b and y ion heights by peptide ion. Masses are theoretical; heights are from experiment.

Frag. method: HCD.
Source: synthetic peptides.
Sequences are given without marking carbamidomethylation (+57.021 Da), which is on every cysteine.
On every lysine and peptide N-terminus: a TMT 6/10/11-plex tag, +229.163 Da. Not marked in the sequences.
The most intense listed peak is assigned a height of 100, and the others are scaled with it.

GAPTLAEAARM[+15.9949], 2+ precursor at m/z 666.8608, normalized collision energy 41
1011.567   22 = b9
975.493   3 = y9
940.530   23 = b8
869.493   40 = b7
740.450   44 = b6
669.413   64 = b5
664.308   1 = y6
584.338   25 = b10 2+
556.329   52 = b4
464.229   8 = y4
455.282   4 = b3
393.191   4 = y3
358.229   100 = b2
322.154   2 = y2
287.192   69 = b1
166.053   11 = y1

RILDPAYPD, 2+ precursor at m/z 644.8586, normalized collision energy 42
1058.620   1 = b7
895.556   10 = b6
824.519   2 = b5
727.466   67 = b4
612.439   6 = b3
529.813   2 = b7 2+
499.355   3 = b2
448.282   17 = b6 2+
412.763   23 = b5 2+
394.161   5 = y3
386.271   12 = b1
364.237   99 = b4 2+
231.098   100 = y2

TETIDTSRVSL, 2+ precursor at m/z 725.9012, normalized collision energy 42
1120.584   8 = y10
991.542   11 = y9
977.499   9 = b7
890.467   19 = b6
789.419   91 = b5
777.410   13 = y7
674.392   36 = b4
662.383   100 = y6
660.354   8 = b10 2+
616.838   3 = b9 2+
567.304   30 = b8 2+
561.308   85 = b3
474.303   7 = y4
460.260   56 = b2
331.218   50 = b1
318.202   3 = y3
219.134   34 = y2
132.102   14 = y1

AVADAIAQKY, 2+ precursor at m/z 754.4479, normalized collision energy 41
1207.688   4 = y9
1108.620   5 = y8
1037.583   4 = y7
969.557   9 = b8
922.556   17 = y6
851.519   5 = y5
841.498   19 = b7
770.461   31 = b6
738.435   23 = y4
667.398   17 = y3
663.911   2 = b9 2+
657.377   60 = b5
586.340   100 = b4
539.339   23 = y2
471.313   15 = b3
400.276   33 = b2
301.207   57 = b1

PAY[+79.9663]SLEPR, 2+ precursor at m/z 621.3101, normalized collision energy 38
970.448   30 = b6
915.397   2 = y7
844.360   1 = y6
841.406   12 = b5
728.322   11 = b4
641.290   6 = b3
601.330   2 = y5
514.298   2 = y4
401.214   3 = y3
398.260   6 = b2
272.172   100 = y2
175.119   18 = y1

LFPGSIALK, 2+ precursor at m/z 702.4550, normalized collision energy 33
1061.656   35 = y8
1028.634   9 = b8
914.587   100 = y7
844.513   7 = b6
817.534   10 = y6
760.513   5 = y5
731.429   6 = b5
673.481   7 = y4
644.397   3 = b4
587.375   5 = b3
560.397   21 = y3
531.331   16 = y8 2+
490.323   100 = b2
489.360   14 = y2
457.797   8 = y7 2+
376.276   37 = y1
343.254   80 = b1

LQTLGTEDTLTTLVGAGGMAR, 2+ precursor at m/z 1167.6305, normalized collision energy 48
1301.715   3 = b10
1247.678   11 = y13
1188.631   6 = b9
1087.583   14 = b8
1033.546   4 = y11
972.556   6 = b7
932.498   5 = y10
843.514   8 = b6
831.451   10 = y9
742.466   15 = b5
718.366   10 = y8
685.445   18 = b4
619.298   16 = y7
572.361   36 = b3
562.277   5 = y6
491.239   8 = y5
471.313   79 = b2
434.218   5 = y4
377.197   3 = y3
343.254   100 = b1
246.156   8 = y2
175.119   40 = y1

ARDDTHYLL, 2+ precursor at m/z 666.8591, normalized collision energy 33
1088.532   1 = b7
925.469   9 = b6
788.410   2 = b5
761.383   1 = y6
687.362   15 = b4
646.356   6 = y5
601.312   67 = b8 2+
572.335   7 = b3
544.770   100 = b7 2+
463.238   58 = b6 2+
457.308   1 = b2
394.709   2 = b5 2+
344.185   6 = b4 2+
301.207   1 = b1
245.186   4 = y2

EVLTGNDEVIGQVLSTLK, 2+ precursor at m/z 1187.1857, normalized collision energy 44
1484.779   3 = b12
1356.721   3 = b11
1299.699   5 = b10
1186.615   15 = b9
1087.547   35 = b8
1074.672   7 = y8
1017.651   2 = y7
958.504   37 = b7
889.592   5 = y6
843.477   8 = b6
790.524   11 = y5
677.440   17 = y4
672.413   18 = b4
590.407   12 = y3
571.365   41 = b3
489.360   18 = y2
458.281   67 = b2
376.276   37 = y1
359.213   100 = b1

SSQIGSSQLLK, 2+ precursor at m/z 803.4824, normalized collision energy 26
1289.763   20 = y10
1230.689   54 = b10
1117.605   34 = b9
1074.672   29 = y8
1004.521   23 = b8
961.588   90 = y7
904.567   17 = y6
817.534   24 = y5
789.430   21 = b6
730.502   12 = y4
702.398   21 = b5
645.377   80 = b4
602.444   21 = y3
532.293   54 = b3
489.360   43 = y2
404.234   18 = b2
376.276   100 = y1
317.202   28 = b1

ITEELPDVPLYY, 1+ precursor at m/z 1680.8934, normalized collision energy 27
1499.819   14 = b11
1336.756   9 = b10
1223.672   2 = b9
1126.619   100 = b8
1027.551   54 = b7
979.513   3 = y8
912.524   2 = b6
866.429   8 = y7
815.471   62 = b5
702.387   18 = b4
573.345   4 = b3
555.281   6 = y4
444.302   1 = b2
343.254   2 = b1